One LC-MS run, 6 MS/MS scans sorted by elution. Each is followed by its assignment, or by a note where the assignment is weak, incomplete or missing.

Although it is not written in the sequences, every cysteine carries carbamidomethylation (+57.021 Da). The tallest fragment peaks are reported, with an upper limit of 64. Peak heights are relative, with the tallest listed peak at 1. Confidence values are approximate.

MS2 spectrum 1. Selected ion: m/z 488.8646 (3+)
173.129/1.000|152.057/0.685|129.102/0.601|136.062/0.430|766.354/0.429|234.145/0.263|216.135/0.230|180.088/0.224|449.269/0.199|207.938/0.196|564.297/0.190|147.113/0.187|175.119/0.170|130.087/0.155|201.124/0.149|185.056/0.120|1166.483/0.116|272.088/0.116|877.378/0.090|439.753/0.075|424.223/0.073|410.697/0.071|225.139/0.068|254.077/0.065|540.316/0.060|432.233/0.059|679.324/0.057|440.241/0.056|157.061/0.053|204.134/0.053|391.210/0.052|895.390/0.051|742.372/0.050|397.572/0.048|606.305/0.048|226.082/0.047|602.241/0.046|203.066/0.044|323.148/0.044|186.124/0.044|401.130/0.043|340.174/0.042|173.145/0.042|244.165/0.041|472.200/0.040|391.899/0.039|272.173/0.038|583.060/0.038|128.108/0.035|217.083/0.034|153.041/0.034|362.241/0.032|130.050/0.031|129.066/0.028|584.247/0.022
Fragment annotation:
129.102 → y1-H2O
130.087 → y1-NH3
147.113 → y1
173.129 → a2
185.056 → internal DS-H2O
201.124 → b2
203.066 → internal DS
216.135 → y2-H2O
217.083 → internal SE
225.139 → y4^2
234.145 → y2
362.241 → y3
449.269 → y4
472.200 → b5-H3PO4
564.297 → y5
679.324 → y6
766.354 → y7
877.378 → y8-H2O
895.390 → y8
1166.483 → y11-H3PO4
Sequences that fit:
1. SLS[Phospho]DSESDDSKSK - high
2. SLSDS[Phospho]ESDDSKSK - very low
Localization is not certain.
Intensity explained: 56%

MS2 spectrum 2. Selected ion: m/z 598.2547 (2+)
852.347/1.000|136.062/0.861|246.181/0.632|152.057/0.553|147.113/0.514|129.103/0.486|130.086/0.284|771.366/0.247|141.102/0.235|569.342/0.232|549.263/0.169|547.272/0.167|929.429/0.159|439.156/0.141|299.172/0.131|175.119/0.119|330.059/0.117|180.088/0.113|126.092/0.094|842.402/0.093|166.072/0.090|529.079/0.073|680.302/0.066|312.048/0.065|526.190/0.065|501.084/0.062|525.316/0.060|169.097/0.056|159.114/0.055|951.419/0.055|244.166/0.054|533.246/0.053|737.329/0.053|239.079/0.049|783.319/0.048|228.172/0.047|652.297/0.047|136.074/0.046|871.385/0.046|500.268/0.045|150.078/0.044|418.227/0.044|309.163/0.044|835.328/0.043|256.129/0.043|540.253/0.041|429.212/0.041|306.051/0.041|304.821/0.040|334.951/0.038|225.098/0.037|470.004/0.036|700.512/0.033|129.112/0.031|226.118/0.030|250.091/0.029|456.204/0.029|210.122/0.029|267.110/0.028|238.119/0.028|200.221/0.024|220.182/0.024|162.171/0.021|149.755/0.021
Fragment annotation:
129.103 → y1-H2O
130.086 → y1-NH3
147.113 → y1
169.097 → b2-H3PO4
225.098 → internal SH
228.172 → y2-H2O
239.079 → a2
246.181 → y2
256.129 → b3-H3PO4
267.110 → internal HE
418.227 → y4
439.156 → internal HEGD
547.272 → y5
549.263 → parent-H3PO4^2
680.302 → b7-H3PO4
737.329 → b8-H3PO4
771.366 → y7
842.402 → y8
852.347 → b9-H3PO4
929.429 → y9
951.419 → b10-H3PO4
Sequences that fit:
1. S[Phospho]VSASHEGDVK - very high
Intensity explained: 53%

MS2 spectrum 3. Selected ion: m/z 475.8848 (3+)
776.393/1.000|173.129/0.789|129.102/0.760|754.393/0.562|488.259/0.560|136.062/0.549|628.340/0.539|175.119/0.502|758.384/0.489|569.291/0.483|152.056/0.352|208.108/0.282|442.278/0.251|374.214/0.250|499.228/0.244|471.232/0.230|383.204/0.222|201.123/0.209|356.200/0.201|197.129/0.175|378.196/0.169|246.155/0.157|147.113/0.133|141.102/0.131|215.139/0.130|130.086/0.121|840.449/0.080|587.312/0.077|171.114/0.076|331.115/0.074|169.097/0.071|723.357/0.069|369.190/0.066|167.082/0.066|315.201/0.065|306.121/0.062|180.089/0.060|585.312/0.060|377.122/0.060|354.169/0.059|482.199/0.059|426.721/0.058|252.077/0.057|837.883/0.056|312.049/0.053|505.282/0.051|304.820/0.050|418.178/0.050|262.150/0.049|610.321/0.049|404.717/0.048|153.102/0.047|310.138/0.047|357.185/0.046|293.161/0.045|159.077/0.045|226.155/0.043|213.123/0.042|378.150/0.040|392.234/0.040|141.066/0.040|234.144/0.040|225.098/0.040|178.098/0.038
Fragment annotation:
175.119 → y1
215.139 → a2
246.155 → y2
293.161 → y5^2
357.185 → y3-NH3
374.214 → y3
471.232 → y4-NH3
488.259 → y4
569.291 → b5-H2O
585.312 → y5
587.312 → b5
Sequences that fit:
1. ELKTDSS[Phospho]PNQAR - low
2. ELKTDS[Phospho]SPNQAR - very low
3. ELKT[Phospho]DSSPNQAR - very low
Localization is not certain.

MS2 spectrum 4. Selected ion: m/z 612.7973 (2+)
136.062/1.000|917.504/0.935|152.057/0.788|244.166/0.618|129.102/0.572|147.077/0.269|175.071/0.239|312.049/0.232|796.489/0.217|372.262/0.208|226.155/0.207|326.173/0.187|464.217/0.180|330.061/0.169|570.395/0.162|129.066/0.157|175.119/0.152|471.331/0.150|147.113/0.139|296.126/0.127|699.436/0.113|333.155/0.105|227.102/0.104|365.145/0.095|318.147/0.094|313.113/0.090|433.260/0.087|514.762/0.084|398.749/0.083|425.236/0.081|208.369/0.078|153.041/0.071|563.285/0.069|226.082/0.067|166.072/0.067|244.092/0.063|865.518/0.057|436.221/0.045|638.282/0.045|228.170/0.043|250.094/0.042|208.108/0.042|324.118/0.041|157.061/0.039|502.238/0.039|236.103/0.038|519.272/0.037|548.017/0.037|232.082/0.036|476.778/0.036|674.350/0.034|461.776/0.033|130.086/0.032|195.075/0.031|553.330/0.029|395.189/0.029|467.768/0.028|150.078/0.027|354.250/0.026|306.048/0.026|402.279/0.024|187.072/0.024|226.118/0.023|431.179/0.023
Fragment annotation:
129.102 → y1-H2O
130.086 → y1-NH3
147.077 → a2
147.113 → y1
157.061 → b2-H2O
175.071 → b2
226.155 → y2-H2O
244.092 → b3-H2O
244.166 → y2
326.173 → internal PEV
354.250 → y3-H2O
372.262 → y3
398.749 → y7^2
433.260 → y8-H3PO4^2
471.331 → y4
476.778 → y9-H3PO4^2
570.395 → y5
699.436 → y6
796.489 → y7
865.518 → y8-H3PO4
Sequences that fit:
1. SSSS[Phospho]PEVVKPK - high
Intensity explained: 39%

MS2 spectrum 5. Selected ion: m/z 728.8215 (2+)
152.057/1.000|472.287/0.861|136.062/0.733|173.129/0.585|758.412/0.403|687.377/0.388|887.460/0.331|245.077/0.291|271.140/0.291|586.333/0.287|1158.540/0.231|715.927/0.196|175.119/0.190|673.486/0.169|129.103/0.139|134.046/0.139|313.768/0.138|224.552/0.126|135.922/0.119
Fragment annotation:
173.129 → a2
175.119 → y1
245.077 → internal DE
472.287 → y4
586.333 → y5
687.377 → y6
758.412 → y7
887.460 → y8
1158.540 → y11-H3PO4
Sequences that fit:
1. SLS[Phospho]SDEATNPISR - low
2. SLSS[Phospho]DEATNPISR - very low
3. S[Phospho]LSSDEATNPISR - very low
Localization is not certain.

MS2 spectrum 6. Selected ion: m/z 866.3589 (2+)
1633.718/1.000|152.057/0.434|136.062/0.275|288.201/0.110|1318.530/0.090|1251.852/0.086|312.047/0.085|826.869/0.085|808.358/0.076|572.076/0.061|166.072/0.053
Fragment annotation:
288.201 → y2
808.358 → y6
1318.530 → y10
Sequences that fit:
1. [Acetyl]-ARGSVS[Phospho]DEEMMELR - low
2. [Acetyl]-ARGS[Phospho]VSDEEMMELR - very low
Localization is not certain.

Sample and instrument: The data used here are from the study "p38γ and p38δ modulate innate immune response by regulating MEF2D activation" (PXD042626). The sample was sourced from Mus musculus. The study asks which substrates the alternative p38 kinases p38γ and p38δ phosphorylate in LPS-stimulated macrophages, using mice expressing kinase-inactive p38γ and lacking p38δ (KIKO), double knockout mice and wild type. Peritoneal macrophages, unstimulated or LPS-stimulated, were compared by phosphoproteomics in triplicate. Proteins were cut into peptides with trypsin. The instrument was Q Exactive HF.